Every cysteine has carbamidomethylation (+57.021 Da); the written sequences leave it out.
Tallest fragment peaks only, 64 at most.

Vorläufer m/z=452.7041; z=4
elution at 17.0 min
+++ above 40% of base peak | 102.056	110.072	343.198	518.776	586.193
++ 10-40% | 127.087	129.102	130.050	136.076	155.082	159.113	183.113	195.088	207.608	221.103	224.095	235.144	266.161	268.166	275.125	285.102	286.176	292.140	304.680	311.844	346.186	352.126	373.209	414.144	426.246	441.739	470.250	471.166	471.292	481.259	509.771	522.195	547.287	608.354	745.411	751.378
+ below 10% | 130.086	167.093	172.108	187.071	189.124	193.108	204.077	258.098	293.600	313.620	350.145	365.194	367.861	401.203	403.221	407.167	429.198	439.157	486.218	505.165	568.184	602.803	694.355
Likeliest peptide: M(+15.99)HEGDEGPGHHHKPGLG
Confidence: 0.95
Modifications: oxidation on M1
Molecular formula: C75H110N26O25S
Precursor error: +0.9 ppm
Matched intensity: 73%
Bond coverage: 13 of 16
Protein match: Protein S100-A9 (S100A9, P06702)
Peaks accounted for: 110.072 = imm(H); 343.198 = y4; 518.776 = y10++; 102.056 = imm(E); 586.193 = b5; 547.287 = y11++; 285.102 = b2; 155.082 = internal GP; 221.103 = b2-CH4SO; 346.186 = y10+++; 470.250 = y9++; 266.161 = internal HK; 275.125 = internal HH; 471.292 = y5; 522.195 = b5-CH4SO; 373.209 = y7++; 745.411 = y7; 441.739 = y8++; 268.166 = internal PGL; 608.354 = y6; 414.144 = b3; 127.087 = internal GP-CO; 292.140 = internal PGH; 195.088 = internal GH; 471.166 = b4; 304.680 = y6++; 293.600 = b5++; 189.124 = y2; 439.157 = internal HEGD; 407.167 = b4-CH4SO; 694.355 = internal PGHHHK; 350.145 = b3-CH4SO; 403.221 = internal HHK; 167.093 = internal GH-CO; 602.803 = y12-H2O++; 429.198 = internal PGHH; 568.184 = b5-H2O; 187.071 = internal EG; 365.194 = y11+++

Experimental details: This one is from Homo sapiens. Proteins were subjected to digestion with trypsin. The measurements used Orbitrap Eclipse as the mass spectrometer and HCD for fragmentation.